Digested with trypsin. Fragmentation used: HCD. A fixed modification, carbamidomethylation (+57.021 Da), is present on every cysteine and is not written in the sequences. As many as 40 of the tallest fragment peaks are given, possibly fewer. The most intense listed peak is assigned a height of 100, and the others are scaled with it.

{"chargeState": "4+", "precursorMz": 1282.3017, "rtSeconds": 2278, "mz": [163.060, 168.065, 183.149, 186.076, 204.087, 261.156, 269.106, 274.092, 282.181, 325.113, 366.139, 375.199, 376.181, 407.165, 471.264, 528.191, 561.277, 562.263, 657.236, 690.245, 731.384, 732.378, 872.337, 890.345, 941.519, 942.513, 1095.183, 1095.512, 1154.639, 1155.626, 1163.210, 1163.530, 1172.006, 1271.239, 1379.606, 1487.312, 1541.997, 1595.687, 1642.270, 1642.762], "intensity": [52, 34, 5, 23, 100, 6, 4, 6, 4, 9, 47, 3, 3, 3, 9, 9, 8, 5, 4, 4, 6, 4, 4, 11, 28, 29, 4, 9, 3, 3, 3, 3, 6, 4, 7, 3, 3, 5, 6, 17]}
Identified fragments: none made
Proposed peptide: unidentified